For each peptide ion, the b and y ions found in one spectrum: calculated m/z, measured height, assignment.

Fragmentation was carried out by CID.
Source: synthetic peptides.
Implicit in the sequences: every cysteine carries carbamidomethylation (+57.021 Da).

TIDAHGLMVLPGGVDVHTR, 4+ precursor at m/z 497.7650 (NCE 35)
175.12, 1% <y1>
207.12, 1% <y3^2+>
209.78, 1% <y5^3+>
215.14, 3% <b2>
242.80, 1% <y6^3+>
256.65, 3% <y4^2+>
261.81, 1% <y7^3+>
276.17, 1% <y2>
280.82, 1% <y8^3+>
298.15, 1% <b6^2+>
313.17, 19% <y9^3+>
330.17, 1% <b3>
350.86, 4% <y10^3+>
383.88, 1% <y11^3+>
392.21, 1% <y7^2+>
401.20, 1% <b4>
413.23, 3% <y3>
420.21, 1% <b8^2+>
420.72, 4% <y8^2+>
427.56, 2% <y12^3+>
465.26, 1% <y13^3+>
469.25, 100% <y9^2+>
469.74, 100% <b9^2+>
512.29, 6% <y4>
525.79, 4% <y10^2+>
526.28, 11% <b10^2+>
529.95, 1% <y15^3+>
538.26, 1% <b5>
553.63, 2% <y16^3+>
571.63, 1% <b17^3+>
575.32, 5% <y11^2+>
591.97, 77% <y17^3+>
595.28, 1% <b6>
605.31, 1% <b18^3+>
627.32, 2% <y5>
629.67, 2% <y18^3+>
631.83, 1% <b13^2+>
640.84, 4% <y12^2+>
681.37, 1% <b14^2+>
697.38, 1% <y13^2+>
708.37, 1% <b7>
726.39, 1% <y6>
783.41, 1% <y7>
788.41, 1% <b16^2+>
794.42, 1% <y15^2+>
839.41, 2% <b8>
840.43, 1% <y8>
856.94, 1% <b17^2+>
887.46, 1% <y17^2+>
907.47, 1% <b18^2+>
937.48, 1% <y9>
938.48, 6% <b9>
1051.56, 3% <b10>
1262.66, 1% <b13>

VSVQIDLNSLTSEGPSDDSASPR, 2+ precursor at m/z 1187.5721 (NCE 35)
359.20, 5% <y3>
414.23, 3% <b4>
430.24, 2% <y4>
517.27, 7% <y5>
527.32, 3% <b5>
559.24, 1% <y11^2+>
602.76, 1% <y12^2+>
632.30, 7% <y6>
642.35, 5% <b6>
653.28, 1% <y13^2+>
747.33, 5% <y7>
753.34, 2% <y15^2+>
755.43, 4% <b7>
810.36, 1% <y16^2+>
834.36, 4% <y8>
866.90, 1% <y17^2+>
869.47, 10% <b8>
924.42, 3% <y18^2+>
931.41, 35% <y9>
956.50, 7% <b9>
980.96, 3% <y19^2+>
988.43, 100% <y10>
1044.99, 5% <y20^2+>
1069.59, 10% <b10>
1094.52, 8% <y21^2+>
1117.48, 25% <y11>
1138.04, 5% <y22^2+>
1170.64, 15% <b11>
1204.51, 49% <y12>
1257.67, 4% <b12>
1305.56, 64% <y13>
1386.71, 14% <b13>
1418.64, 16% <y14>
1443.73, 16% <b14>
1505.67, 22% <y15>
1540.79, 1% <b15>
1619.71, 21% <y16>
1627.82, 2% <b16>
1732.80, 10% <y17>
1742.84, 3% <b17>
1847.83, 19% <y18>
1857.87, 4% <b18>
1944.90, 3% <b19>
1960.91, 5% <y19>

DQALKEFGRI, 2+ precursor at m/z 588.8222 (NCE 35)
244.09, 34% <b2>
278.66, 1% <b5^2+>
288.20, 2% <y2>
311.17, 1% <y5^2+>
315.13, 39% <b3>
343.18, 1% <b6^2+>
345.22, 12% <y3>
375.22, 11% <y6^2+>
416.71, 1% <b7^2+>
428.21, 12% <b4>
445.22, 2% <b8^2+>
467.28, 27% <y8^2+>
492.29, 57% <y4>
531.31, 100% <y9^2+>
556.31, 16% <b5>
621.34, 91% <y5>
685.35, 18% <b6>
749.43, 100% <y6>
832.42, 5% <b7>
862.51, 38% <y7>
889.44, 1% <b8>
933.55, 29% <y8>
1045.54, 3% <b9>
1061.61, 1% <y9>

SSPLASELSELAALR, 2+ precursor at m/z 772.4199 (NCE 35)
272.12, 1% <b3>
288.20, 7% <y2>
359.24, 25% <y3>
380.22, 1% <y7^2+>
385.21, 2% <b4>
430.28, 19% <y4>
436.76, 1% <y8^2+>
456.25, 6% <b5>
543.28, 15% <b6>
543.36, 15% <y5>
580.32, 1% <y11^2+>
672.32, 18% <b7>
672.40, 18% <y6>
685.39, 100% <y13^2+>
728.90, 1% <y14^2+>
759.44, 27% <y7>
785.40, 4% <b8>
872.44, 23% <b9>
872.52, 23% <y8>
1001.48, 15% <b10>
1001.56, 15% <y9>
1088.59, 30% <y10>
1114.56, 11% <b11>
1159.63, 11% <y11>
1185.60, 19% <b12>
1256.64, 7% <b13>
1272.72, 2% <y12>
1369.72, 10% <b14>
1369.77, 10% <y13>

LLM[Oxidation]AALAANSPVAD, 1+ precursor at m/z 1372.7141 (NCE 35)
401.20, 1% <y4>
445.25, 1% <b4>
488.24, 1% <y5>
516.29, 2% <b5>
602.28, 1% <y6>
629.37, 7% <b6>
673.32, 3% <y7>
700.41, 21% <b7>
744.35, 10% <y8>
771.44, 37% <b8>
857.44, 8% <y9>
885.49, 15% <b9>
928.47, 2% <y10>
972.52, 100% <b10>
999.51, 2% <y11>
1069.57, 2% <b11>
1146.55, 3% <y12>
1168.64, 21% <b12>
1239.68, 37% <b13>
1259.63, 1% <y13>

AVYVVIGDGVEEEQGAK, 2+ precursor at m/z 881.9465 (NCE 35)
275.17, 4% <y3>
334.18, 7% <b3>
403.23, 6% <y4>
433.24, 20% <b4>
445.22, 1% <y8^2+>
473.73, 1% <y9^2+>
532.27, 42% <y5>
532.31, 42% <b5>
559.75, 1% <y11^2+>
616.29, 1% <y12^2+>
645.40, 35% <b6>
661.32, 20% <y6>
665.83, 1% <y13^2+>
702.42, 16% <b7>
715.36, 4% <y14^2+>
790.36, 37% <y7>
796.89, 11% <y15^2+>
817.45, 19% <b8>
846.43, 4% <y16^2+>
874.47, 2% <b9>
889.43, 4% <y8>
946.45, 26% <y9>
973.54, 30% <b10>
1061.47, 32% <y10>
1102.58, 14% <b11>
1118.50, 100% <y11>
1231.58, 54% <y12>
1231.62, 54% <b12>
1330.65, 19% <y13>
1360.66, 9% <b13>
1429.72, 3% <y14>
1488.72, 13% <b14>
1545.74, 2% <b15>
1592.78, 1% <y15>
1616.78, 11% <b16>

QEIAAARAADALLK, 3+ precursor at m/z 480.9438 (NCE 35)
147.11, 3% <y1>
187.14, 1% <y3^2+>
258.11, 4% <b2>
260.20, 4% <y2>
280.18, 1% <y5^2+>
315.69, 1% <y6^2+>
351.21, 1% <y7^2+>
370.71, 2% <b7^2+>
371.19, 2% <b3>
373.28, 2% <y3>
406.22, 2% <b8^2+>
429.26, 13% <y8^2+>
441.74, 2% <b9^2+>
444.32, 26% <y4>
464.78, 100% <y9^2+>
499.26, 3% <b10^2+>
500.30, 79% <y10^2+>
513.27, 6% <b5>
535.82, 95% <y11^2+>
559.34, 9% <y5>
584.30, 3% <b6>
591.32, 5% <b12^2+>
592.36, 71% <y12^2+>
630.38, 3% <y6>
647.86, 7% <b13^2+>
656.88, 4% <y13^2+>
701.42, 5% <y7>
740.40, 2% <b7>
811.44, 1% <b8>
857.52, 1% <y8>
882.48, 1% <b9>
1068.54, 1% <b11>
1183.72, 1% <y12>

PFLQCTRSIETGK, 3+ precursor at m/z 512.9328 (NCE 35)
147.11, 1% <y1>
153.09, 1% <y3^2+>
204.13, 1% <y2>
245.13, 10% <b2>
274.16, 1% <y5^2+>
305.18, 7% <y3>
358.21, 3% <b3>
395.72, 1% <y7^2+>
434.22, 1% <y4>
446.25, 2% <y8^2+>
486.27, 2% <b4>
526.26, 5% <y9^2+>
547.31, 1% <y5>
552.29, 1% <b9^2+>
590.29, 17% <y10^2+>
616.81, 8% <b10^2+>
634.34, 1% <y6>
646.84, 100% <y11^2+>
667.33, 2% <b11^2+>
695.84, 2% <b12^2+>
720.37, 53% <y12^2+>
747.35, 1% <b6>
790.44, 1% <y7>
891.49, 1% <y8>
903.45, 1% <b7>
990.48, 1% <b8>
1051.52, 1% <y9>
1103.57, 1% <b9>
1179.58, 1% <y10>
1232.61, 1% <b10>

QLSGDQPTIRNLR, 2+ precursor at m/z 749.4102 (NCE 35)
242.15, 1% <b2>
288.20, 12% <y2>
329.18, 1% <b3>
386.20, 3% <b4>
402.25, 2% <y3>
435.27, 20% <y7^2+>
499.30, 100% <y8^2+>
501.23, 3% <b5>
548.79, 2% <b10^2+>
556.81, 3% <y9^2+>
558.35, 2% <y4>
585.32, 5% <y10^2+>
628.84, 1% <y11^2+>
629.29, 6% <b6>
662.35, 4% <b12^2+>
685.38, 34% <y12^2+>
726.34, 15% <b7>
827.39, 1% <b8>
869.53, 4% <y7>
997.59, 12% <y8>
1096.57, 1% <b10>
1112.62, 1% <y9>
1169.64, 1% <y10>
1210.62, 2% <b11>
1256.67, 1% <y11>
1323.70, 5% <b12>
1369.75, 1% <y12>

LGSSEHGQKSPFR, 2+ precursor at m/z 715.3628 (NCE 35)
258.14, 2% <b3>
306.14, 1% <b6^2+>
322.19, 3% <y2>
345.18, 2% <b4>
381.72, 1% <y6^2+>
410.23, 5% <y7^2+>
419.24, 58% <y3>
474.22, 6% <b5>
478.76, 39% <y8^2+>
506.25, 97% <b10^2+>
506.27, 97% <y4>
543.28, 4% <y9^2+>
554.77, 2% <b11^2+>
586.79, 31% <y10^2+>
611.28, 49% <b6>
628.31, 6% <b12^2+>
630.31, 33% <y11^2+>
634.37, 42% <y5>
658.82, 28% <y12^2+>
668.30, 11% <b7>
762.43, 21% <y6>
796.36, 37% <b8>
819.45, 100% <y7>
924.45, 56% <b9>
956.51, 78% <y8>
1011.49, 8% <b10>
1085.55, 6% <y9>
1108.54, 2% <b11>
1172.58, 1% <y10>
1255.61, 11% <b12>
1259.61, 1% <y11>
1316.63, 1% <y12>

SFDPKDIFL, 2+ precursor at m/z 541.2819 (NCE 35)
235.11, 34% <b2>
279.17, 30% <y2>
288.14, 1% <b5^2+>
318.19, 1% <y5^2+>
350.13, 47% <b3>
366.72, 2% <y6^2+>
392.25, 1% <y3>
402.20, 1% <b7^2+>
424.23, 6% <y7^2+>
447.19, 2% <b4>
475.73, 41% <b8^2+>
507.28, 1% <y4>
575.28, 1% <b5>
635.38, 1% <y5>
690.31, 2% <b6>
732.43, 73% <y6>
803.39, 51% <b7>
847.46, 99% <y7>
950.46, 100% <b8>
994.52, 1% <y8>

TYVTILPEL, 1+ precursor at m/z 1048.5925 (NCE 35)
358.20, 13% <y3>
364.19, 2% <b3>
465.23, 2% <b4>
471.28, 34% <y4>
578.32, 23% <b5>
584.37, 4% <y5>
685.41, 5% <y6>
691.40, 100% <b6>
784.48, 3% <y7>
788.46, 3% <b7>
917.50, 10% <b8>
947.54, 1% <y8>

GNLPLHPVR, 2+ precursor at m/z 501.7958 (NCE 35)
172.07, 18% <b2>
175.12, 4% <y1>
254.65, 8% <y4^2+>
274.19, 1% <y2>
285.16, 11% <b3>
311.20, 1% <y5^2+>
359.72, 86% <y6^2+>
365.21, 1% <b7^2+>
371.24, 54% <y3>
382.21, 2% <b4>
416.26, 25% <y7^2+>
473.29, 5% <y8^2+>
495.29, 3% <b5>
508.30, 17% <y4>
621.38, 6% <y5>
632.35, 33% <b6>
718.44, 100% <y6>
729.40, 1% <b7>
828.47, 6% <b8>
831.52, 3% <y7>
945.56, 1% <y8>

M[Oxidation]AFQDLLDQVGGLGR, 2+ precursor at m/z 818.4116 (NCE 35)
232.14, 2% <y2>
345.22, 7% <y3>
366.15, 13% <b3>
401.21, 2% <y8^2+>
402.25, 14% <y4>
459.27, 94% <y5>
494.21, 14% <b4>
514.30, 3% <y10^2+>
558.34, 36% <y6>
571.81, 1% <y11^2+>
609.23, 16% <b5>
686.39, 39% <y7>
709.38, 21% <y13^2+>
722.32, 23% <b6>
801.42, 100% <y8>
835.40, 20% <b7>
914.51, 55% <y9>
950.43, 22% <b8>
1027.59, 22% <y10>
1078.49, 12% <b9>
1142.62, 37% <y11>
1177.56, 52% <b10>
1234.58, 13% <b11>
1270.68, 21% <y12>
1291.60, 7% <b12>
1404.68, 33% <b13>
1417.74, 9% <y13>
1461.70, 6% <b14>
1488.78, 2% <y14>